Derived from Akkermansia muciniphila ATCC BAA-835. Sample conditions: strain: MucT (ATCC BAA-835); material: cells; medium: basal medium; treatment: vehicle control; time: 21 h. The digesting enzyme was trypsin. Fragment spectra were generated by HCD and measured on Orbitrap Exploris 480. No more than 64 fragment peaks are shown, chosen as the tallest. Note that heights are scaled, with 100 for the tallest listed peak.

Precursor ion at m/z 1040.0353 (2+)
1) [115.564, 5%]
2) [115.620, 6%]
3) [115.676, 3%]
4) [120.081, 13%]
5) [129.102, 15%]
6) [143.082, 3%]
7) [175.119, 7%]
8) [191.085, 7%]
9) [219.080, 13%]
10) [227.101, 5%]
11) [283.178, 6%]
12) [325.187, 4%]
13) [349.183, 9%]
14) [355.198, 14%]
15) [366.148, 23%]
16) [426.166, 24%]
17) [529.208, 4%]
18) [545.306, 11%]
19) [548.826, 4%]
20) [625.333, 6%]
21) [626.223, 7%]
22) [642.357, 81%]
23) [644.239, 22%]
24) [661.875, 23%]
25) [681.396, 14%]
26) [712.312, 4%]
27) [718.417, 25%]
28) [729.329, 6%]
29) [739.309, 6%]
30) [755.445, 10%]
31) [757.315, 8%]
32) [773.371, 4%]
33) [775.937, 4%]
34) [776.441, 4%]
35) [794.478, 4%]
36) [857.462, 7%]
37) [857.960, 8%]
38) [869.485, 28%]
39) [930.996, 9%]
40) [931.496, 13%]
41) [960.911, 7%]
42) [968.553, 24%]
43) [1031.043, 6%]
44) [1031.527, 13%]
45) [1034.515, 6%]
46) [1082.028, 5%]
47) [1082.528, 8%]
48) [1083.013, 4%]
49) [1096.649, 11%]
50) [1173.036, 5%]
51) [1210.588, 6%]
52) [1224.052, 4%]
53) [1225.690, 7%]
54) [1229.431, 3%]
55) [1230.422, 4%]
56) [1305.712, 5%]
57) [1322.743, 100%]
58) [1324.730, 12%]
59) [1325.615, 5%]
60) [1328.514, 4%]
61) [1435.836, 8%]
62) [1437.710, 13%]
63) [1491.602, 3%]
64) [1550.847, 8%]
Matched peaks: y1 (175.119), y3 (349.183), y5 (545.306), y6 (642.357), y7 (755.445), y8 (869.485), y9 (968.553), y10 (1096.649), y10^2 (548.826), y11 (1225.690), y12 (1322.743), y12^2 (661.875), y13 (1435.836), y13^2 (718.417), y14 (1550.847), y14^2 (775.937), y15^2 (857.462), y16^2 (930.996), b2 (219.080), b3 (366.148), b4 (529.208), b5 (644.239), b10 (1210.588), b12 (1437.710), y6-17 (625.333), y12-17 (1305.712), b5-18 (626.223), b6-18 (739.309), a2 (191.085), prec-17^2 (1031.527), int(PE) (227.101), int(NLP) (325.187), int(PEK) (355.198), int(FYD) (426.166), int(PEKVNL) (681.396), imm F (120.081), y14^2 13C (776.441), y15^2 13C (857.960), y16^2 13C (931.496)
Possible peptides:
1) SMFYDLPEKVNLPPVSSR: near certain, 99%
Modified residues: none; Precursor error: +2.6 ppm; Share of listed intensity explained: 81%; Cleavages seen: 14 of 17; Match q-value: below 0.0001; Species: Akkermansia muciniphila; Measured neutral mass: 2078.056 Da